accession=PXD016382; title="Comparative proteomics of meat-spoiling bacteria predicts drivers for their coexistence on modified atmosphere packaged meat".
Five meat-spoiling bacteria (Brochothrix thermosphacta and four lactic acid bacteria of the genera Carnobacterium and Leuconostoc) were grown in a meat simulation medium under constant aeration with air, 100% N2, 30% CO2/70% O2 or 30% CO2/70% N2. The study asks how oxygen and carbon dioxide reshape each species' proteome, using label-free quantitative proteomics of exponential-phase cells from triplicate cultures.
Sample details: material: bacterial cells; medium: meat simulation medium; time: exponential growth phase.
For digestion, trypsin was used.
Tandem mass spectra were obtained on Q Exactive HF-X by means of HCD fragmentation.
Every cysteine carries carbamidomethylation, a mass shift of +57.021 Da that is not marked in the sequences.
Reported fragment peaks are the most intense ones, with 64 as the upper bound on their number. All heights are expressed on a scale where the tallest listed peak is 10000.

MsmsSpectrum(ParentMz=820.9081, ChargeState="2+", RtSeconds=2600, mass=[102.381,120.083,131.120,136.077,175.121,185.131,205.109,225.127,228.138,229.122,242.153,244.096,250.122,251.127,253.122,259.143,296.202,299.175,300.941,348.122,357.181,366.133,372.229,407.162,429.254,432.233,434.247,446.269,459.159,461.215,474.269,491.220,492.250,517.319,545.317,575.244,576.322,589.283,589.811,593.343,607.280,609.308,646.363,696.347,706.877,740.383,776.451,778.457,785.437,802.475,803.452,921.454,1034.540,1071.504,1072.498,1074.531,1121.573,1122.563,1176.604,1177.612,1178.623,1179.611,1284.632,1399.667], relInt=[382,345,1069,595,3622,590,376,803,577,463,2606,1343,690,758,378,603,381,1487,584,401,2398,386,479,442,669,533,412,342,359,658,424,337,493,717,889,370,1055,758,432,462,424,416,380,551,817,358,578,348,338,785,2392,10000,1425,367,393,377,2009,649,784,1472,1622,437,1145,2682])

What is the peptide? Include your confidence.
IQDYSLPQSGYVDR
Estimated probability: 0.99
Next best: none found

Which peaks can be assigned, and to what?
136.077 (immonium Y), 175.121 (y1), 225.127 (b2-NH3), 242.153 (b2), 244.096 (int(QD)), 348.122 (int(DYS-H2O)), 357.181 (b3), 366.133 (int(DYS)), 407.162 (int(QDY)), 607.280 (b5), 609.308 (y5), 696.347 (y6), 921.454 (y8), 1034.540 (y9), 1121.573 (y10), 1284.632 (y11), 1399.667 (y12)

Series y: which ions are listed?
y1, y5, y6, y8, y9, y10, y11 and y12.